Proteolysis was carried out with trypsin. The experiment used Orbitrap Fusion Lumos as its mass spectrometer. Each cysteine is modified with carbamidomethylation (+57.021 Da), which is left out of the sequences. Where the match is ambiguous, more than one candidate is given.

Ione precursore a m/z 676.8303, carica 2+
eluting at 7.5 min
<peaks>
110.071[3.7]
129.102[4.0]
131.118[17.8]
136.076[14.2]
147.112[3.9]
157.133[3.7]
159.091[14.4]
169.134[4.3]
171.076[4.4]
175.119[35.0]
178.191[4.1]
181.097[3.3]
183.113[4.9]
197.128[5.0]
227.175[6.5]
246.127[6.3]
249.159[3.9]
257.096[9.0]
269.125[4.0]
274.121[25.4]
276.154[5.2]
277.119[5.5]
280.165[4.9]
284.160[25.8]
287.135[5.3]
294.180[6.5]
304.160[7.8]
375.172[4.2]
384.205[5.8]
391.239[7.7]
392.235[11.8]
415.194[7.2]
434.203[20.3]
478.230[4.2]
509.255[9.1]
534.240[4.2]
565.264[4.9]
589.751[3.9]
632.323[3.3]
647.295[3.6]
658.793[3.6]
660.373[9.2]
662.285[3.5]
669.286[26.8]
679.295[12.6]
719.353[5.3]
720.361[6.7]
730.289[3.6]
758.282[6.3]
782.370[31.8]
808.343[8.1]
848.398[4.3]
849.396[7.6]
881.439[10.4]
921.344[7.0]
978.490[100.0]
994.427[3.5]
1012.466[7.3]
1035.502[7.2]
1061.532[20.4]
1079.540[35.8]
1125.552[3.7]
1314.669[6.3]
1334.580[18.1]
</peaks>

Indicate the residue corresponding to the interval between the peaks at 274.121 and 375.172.
Observed difference: 101.051. Matching residue: threonine (T). Residue mass: 101.048.

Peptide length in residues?
Length: 12 residues.

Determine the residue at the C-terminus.
Lysine, i.e. K.

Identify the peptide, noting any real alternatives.
LCTPVICSSSTK 99%

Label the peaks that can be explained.
129.10 y1-18; 147.11 y1; 169.13 internal PV-28; 197.13 internal PV; 246.13 a2; 274.12 b2; 375.17 b3; 509.26 y5; 669.29 y6; 782.37 y7; 881.44 y8; 978.49 y9; 1061.53 y10-18; 1079.54 y10

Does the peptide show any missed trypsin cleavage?
Missed cleavages: none.

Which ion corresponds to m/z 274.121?
You are looking at b2 at m/z 274.121, which corresponds to the first 2 residues (LC), charge 1+.

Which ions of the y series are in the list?
y1, y5, y6, y7, y8, y9 and y10.

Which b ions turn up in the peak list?
b2 and b3.